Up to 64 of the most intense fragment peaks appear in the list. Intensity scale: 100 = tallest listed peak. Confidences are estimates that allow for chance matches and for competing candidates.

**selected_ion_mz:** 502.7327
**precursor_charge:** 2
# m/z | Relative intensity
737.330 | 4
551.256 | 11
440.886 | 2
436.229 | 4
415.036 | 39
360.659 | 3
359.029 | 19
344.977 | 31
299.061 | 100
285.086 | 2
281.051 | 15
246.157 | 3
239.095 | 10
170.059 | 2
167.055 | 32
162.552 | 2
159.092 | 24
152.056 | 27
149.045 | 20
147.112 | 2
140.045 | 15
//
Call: (-17.03)-QGVWDFNR [strong, 90%]
Mods: cyclisation to pyroglutamate on the N-terminus; Molecular formula: C46H61N13O13; Calculated monoisotopic mass: 1003.4512 Da; Mass error: -0.3 ppm; Protein's organism: Caenorhabditis elegans; Order not fixed by the main ion series: Q1-V3, F6-R8
Peak assignments:
y3: 436.229
y4: 551.256
y5: 737.330
y5-NH3^2+: 360.659
immonium W: 159.092

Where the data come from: Sample origin: Caenorhabditis elegans. Recorded for this sample: material: whole worm lysate, RNA bait pulldown; time: gravid adult; medium: NGM plates with E. coli HB101. The protein sample was treated with trypsin for digestion. Instrument for these spectra: Q Exactive. Fragment m/z values are singly charged equivalents where a charge could be assigned, and as recorded otherwise.